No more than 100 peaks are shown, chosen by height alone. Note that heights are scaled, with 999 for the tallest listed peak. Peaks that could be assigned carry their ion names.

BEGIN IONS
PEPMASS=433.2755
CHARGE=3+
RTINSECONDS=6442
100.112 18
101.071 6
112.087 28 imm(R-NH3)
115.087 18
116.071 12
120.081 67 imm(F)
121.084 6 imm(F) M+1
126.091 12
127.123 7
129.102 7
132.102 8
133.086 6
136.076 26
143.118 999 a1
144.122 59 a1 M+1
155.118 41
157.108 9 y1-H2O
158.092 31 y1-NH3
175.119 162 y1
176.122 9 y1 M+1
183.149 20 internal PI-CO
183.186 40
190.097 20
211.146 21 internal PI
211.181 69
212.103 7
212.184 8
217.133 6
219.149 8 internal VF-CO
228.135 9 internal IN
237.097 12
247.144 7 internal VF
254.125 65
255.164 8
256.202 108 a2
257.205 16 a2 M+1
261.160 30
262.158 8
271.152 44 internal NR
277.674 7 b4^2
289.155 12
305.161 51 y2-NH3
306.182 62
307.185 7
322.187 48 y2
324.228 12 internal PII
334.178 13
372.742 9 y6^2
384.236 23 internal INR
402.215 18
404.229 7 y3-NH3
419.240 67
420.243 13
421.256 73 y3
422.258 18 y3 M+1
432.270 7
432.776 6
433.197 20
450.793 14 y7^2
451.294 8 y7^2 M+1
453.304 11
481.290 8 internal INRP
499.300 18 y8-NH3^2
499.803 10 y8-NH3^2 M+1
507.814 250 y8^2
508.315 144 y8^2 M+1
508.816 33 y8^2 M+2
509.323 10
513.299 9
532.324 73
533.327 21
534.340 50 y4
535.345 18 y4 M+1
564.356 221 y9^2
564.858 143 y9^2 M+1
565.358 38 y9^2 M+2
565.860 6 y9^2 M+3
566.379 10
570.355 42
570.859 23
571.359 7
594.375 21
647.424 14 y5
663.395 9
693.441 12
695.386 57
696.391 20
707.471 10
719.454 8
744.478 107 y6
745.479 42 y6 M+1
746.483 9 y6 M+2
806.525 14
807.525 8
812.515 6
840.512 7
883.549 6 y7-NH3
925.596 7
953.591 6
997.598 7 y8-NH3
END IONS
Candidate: (+57.02)-LINRPIIVFR
Match confidence: strong
Could also be: none in contention
Modified residues: carbamidomethylation on the N-terminus | Formula: C61H104N18O13 | Error: +1.3 ppm | Matched intensity: 74% | Backbone bonds with an ion: 9 of 9 | From protein: Fascin (FSCN1, Q16658) | Protein positions: 380-389 | Taxon: Homo sapiens | Observed mass: 1296.805 Da

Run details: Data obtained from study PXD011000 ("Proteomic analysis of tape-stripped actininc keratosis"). In terms of species, the sample is from Homo sapiens. Recorded for this sample: material: skin stratum corneum (tape strip); clinical group: actinic keratosis lesion. The protease here was trypsin. Peptides were fragmented with HCD and the spectra were recorded on Q Exactive.